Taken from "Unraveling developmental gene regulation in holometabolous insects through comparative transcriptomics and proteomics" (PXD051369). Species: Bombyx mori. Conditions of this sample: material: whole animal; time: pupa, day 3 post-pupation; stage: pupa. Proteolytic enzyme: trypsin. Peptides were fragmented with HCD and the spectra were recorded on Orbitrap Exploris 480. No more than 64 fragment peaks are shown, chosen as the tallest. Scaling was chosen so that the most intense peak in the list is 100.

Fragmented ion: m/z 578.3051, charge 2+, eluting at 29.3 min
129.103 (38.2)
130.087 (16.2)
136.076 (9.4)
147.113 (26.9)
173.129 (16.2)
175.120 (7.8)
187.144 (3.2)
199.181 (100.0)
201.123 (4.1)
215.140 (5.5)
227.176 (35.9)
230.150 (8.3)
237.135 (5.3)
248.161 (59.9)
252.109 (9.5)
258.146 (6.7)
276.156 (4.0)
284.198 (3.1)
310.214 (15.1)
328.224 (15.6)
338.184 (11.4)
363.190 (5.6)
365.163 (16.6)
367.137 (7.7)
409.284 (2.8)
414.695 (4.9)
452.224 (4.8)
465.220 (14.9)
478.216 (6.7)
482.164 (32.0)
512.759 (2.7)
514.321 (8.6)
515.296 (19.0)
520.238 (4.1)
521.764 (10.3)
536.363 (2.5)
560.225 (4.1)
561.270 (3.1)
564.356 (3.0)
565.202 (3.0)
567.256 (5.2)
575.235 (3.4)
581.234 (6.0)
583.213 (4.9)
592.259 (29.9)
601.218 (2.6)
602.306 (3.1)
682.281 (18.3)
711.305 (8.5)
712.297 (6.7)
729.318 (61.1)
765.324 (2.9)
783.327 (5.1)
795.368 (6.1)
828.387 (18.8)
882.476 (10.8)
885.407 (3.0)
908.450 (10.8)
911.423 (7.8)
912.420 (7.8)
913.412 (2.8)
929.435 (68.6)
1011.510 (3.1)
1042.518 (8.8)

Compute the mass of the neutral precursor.
The expression (m/z − 1.00728) × 2 evaluates to 1154.596 Da.

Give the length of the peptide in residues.
The peptide is 10 residues long.

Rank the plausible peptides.
IITVHNDDTK, 0.99

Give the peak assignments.
199.181 (a2) | 929.435 (y8) | 729.318 (y6) | 248.161 (y2) | 129.103 (y1-H2O) | 227.176 (b2) | 482.164 (internal-HNDD) | 592.259 (y5) | 147.113 (y1) | 828.387 (y7) | 365.163 (y6 2+) | 130.087 (y1-NH3) | 173.129 (internal-TV-CO) | 328.224 (b3) | 310.214 (b3-H2O) | 465.220 (y8 2+) | 338.184 (internal-TVH) | 908.450 (b8) | 521.764 (y9 2+) | 252.109 (internal-HN) | 1042.518 (y9) | 711.305 (y6-H2O) | 230.150 (y2-H2O) | 912.420 (y8-H2O isotope) | 911.423 (y8-H2O) | 367.137 (internal-HND) | 712.297 (y6-NH3) | 478.216 (y4) | 363.190 (y3) | 215.140 (internal-IT) | 237.135 (internal-VH) | 414.695 (y7 2+) | 452.224 (internal-TVHN) | 201.123 (internal-TV) | 575.235 (y5-NH3) | 187.144 (internal-IT-CO) | 564.356 (b5) | 409.284 (b4-H2O) | 512.759 (y9-H2O 2+)

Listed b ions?
b2, b3, b5 and b8.